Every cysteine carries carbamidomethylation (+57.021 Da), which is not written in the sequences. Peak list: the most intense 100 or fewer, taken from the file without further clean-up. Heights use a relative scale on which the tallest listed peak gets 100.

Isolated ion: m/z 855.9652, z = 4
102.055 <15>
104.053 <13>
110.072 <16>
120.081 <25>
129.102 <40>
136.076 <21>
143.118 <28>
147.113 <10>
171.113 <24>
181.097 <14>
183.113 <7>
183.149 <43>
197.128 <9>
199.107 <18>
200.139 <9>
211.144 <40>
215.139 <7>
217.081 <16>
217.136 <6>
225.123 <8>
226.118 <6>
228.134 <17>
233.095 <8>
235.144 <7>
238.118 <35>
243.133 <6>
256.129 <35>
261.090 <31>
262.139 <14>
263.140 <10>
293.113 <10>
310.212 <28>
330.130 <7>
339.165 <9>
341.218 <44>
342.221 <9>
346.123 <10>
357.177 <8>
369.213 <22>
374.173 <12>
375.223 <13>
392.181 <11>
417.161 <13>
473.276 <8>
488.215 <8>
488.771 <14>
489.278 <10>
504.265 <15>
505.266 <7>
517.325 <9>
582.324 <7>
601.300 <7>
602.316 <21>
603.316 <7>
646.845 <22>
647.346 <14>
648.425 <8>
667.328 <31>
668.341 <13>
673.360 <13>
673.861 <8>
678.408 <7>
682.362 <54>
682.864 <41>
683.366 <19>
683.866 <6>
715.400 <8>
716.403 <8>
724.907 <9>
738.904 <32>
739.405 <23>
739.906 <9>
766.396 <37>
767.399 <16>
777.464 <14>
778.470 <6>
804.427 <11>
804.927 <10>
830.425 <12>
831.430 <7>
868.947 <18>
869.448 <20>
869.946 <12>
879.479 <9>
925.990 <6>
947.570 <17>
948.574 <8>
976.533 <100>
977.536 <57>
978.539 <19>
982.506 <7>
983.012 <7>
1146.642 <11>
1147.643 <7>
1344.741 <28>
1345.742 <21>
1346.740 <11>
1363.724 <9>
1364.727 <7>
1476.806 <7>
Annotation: y1 (147.113) | y2 (262.139) | y3 (375.223) | y4 (504.265) | y5 (667.328) | y6 (766.396) | y7 (879.479) | y8 (976.533) | y8²⁺ (488.771) | y10 (1146.642) | y12 (1344.741) | b2 (171.113) | b6 (648.425) | b7 (777.464) | b9 (947.570) | b11²⁺ (582.324) | b12²⁺ (646.845) | b13 (1363.724) | b13²⁺ (682.362) | b14 (1476.806) | b14²⁺ (738.904) | b15²⁺ (804.427) | b16²⁺ (868.947) | b18²⁺ (982.506) | y1-H2O (129.102) | b5-H2O (517.325) | b13-H2O²⁺ (673.360) | a2 (143.118) | internal PT-H2O (181.097) | internal LP-CO (183.149) | internal PT (199.107) | internal LN-CO (200.139) | internal LP (211.144) | internal LE-CO (215.139) | internal SE (217.081) | internal LE-H2O (225.123) | internal LN (228.134) | internal ME-CO (233.095) | internal VY-CO (235.144) | internal PTG-H2O (238.118) | internal LE (243.133) | internal PTG (256.129) | internal ME (261.090) | internal VY (263.140) | internal YE (293.113) | internal PIV (310.212) | internal EEA (330.130) | internal ELN-H2O (339.165) | internal LNL (341.218) | internal SEE (346.123) | internal ELN (357.177) | internal LPTG (369.213) | internal IME (374.173) | internal VYE (392.181) | internal SEEA (417.161) | internal PIVY (473.276) | internal MELN (488.215) | internal IVYE (505.266) | internal PIVYE (602.316) | internal PIVYEL (715.400) | imm. E (102.055) | imm. M (104.053) | imm. H (110.072) | imm. Y (136.076) | internal LNL iso1 (342.221) | internal PIVYE iso1 (603.316) | b12²⁺ iso1 (647.346) | b13-H2O²⁺ iso1 (673.861) | b13²⁺ iso1 (682.864) | b13²⁺ iso2 (683.366) | b13²⁺ iso3 (683.866) | b14²⁺ iso1 (739.405) | b14²⁺ iso2 (739.906) | y6 iso1 (767.399) | b7 iso1 (778.470) | b15²⁺ iso1 (804.927) | b16²⁺ iso1 (869.448) | b16²⁺ iso2 (869.946) | b9 iso1 (948.574) | y8 iso1 (977.536) | y8 iso2 (978.539) | b18²⁺ iso1 (983.012) | y10 iso1 (1147.643) | y12 iso1 (1345.742) | y12 iso2 (1346.740) | b13 iso1 (1364.727)
Interpretation: GIVKHLEGLSEEAIMELNLPTGIPIVYELDK
Conf.: near certain, 99%
Protein's organism: Homo sapiens; Order taken from the database: G1-I2, V3-L6, G8-L9, S10-E11, L17-N18, P20-T21, G22-I23

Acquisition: The sample originates from Homo sapiens. The study maps proteome changes in primary human peripheral blood mononuclear cells after inflammatory stimulation and after additional treatment with the anti-inflammatory drug dexamethasone. This dataset holds only the cytoplasmic protein fractions of stimulated, dexamethasone-treated cells from three donors, each measured in several runs. The sample: material: peripheral blood mononuclear cells; treatment: inflammatory stimulation plus dexamethasone; extract: cytoplasmic proteins. Peptides were produced with trypsin as the protease. The spectra were recorded with HCD fragmentation.